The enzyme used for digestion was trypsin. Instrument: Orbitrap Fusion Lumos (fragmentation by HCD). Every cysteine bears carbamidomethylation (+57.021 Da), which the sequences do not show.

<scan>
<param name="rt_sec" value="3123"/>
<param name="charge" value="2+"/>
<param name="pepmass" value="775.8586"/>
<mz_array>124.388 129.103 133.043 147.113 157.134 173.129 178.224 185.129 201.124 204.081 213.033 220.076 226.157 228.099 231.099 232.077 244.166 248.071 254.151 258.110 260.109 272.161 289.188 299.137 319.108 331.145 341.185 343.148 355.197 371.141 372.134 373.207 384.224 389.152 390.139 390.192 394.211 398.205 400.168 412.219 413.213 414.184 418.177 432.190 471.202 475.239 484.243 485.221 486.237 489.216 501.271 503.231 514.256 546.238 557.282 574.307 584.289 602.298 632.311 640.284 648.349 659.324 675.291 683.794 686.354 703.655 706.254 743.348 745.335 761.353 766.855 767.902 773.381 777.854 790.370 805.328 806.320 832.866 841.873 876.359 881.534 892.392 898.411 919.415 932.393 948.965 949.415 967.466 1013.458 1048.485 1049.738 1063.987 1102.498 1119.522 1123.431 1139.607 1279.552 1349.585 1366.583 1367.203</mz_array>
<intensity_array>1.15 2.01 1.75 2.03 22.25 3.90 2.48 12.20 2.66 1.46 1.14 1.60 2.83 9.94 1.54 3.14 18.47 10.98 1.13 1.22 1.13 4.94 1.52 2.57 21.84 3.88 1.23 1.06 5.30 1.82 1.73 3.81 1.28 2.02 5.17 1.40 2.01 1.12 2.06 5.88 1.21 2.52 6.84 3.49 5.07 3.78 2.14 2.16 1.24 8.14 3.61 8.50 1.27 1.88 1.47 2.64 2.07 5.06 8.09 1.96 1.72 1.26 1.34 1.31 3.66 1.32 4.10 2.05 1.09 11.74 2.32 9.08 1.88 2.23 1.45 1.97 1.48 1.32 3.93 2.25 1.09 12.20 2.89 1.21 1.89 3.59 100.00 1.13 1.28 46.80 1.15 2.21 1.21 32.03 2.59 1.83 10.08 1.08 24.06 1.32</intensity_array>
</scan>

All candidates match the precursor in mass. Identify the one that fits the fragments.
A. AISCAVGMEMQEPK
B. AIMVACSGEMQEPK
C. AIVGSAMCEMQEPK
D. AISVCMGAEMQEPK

Option A: AISCAVGMEMQEPK. A count of matched b and y ions gives 22 for A, 11 for B, 11 for C and 14 for D.

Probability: 0.99
Fragment matches:
949.415	y8
1048.485	y9
1119.522	y10
1366.583	y12
157.134	a2
319.108	int(SCA)
244.166	y2
185.129	b2
892.392	y7
761.353	y6
248.071	int(SC)
1279.552	y11
503.231	b5
632.311	y5
418.177	int(SCAV)
355.197	y3-H2O
602.298	b6
272.161	b3
173.129	int(IS-CO)
331.145	int(CAV)
373.207	y3
475.239	a5
501.271	y4
432.190	b4
232.077	int(CA)
226.157	y2-H2O
201.124	int(IS)
574.307	a6
414.184	b4-H2O
766.855	parent-H2O²⁺
485.221	b5-H2O
484.243	y4-NH3
584.289	b6-H2O
743.348	y6-H2O
147.113	y1
389.152	int(EMQ)
129.103	y1-H2O
640.284	y11²⁺
932.393	y8-NH3
371.141	int(EMQ-H2O)
133.043	Imm-C(cam)
220.076	int(SC-CO)
204.081	int(CA-CO)
790.370	b8
675.291	y12-NH3²⁺
683.794	y12²⁺
659.324	b7
258.110	int(QE)
1102.498	y10-NH3
919.415	b9
260.109	int(MQ)
254.151	b3-H2O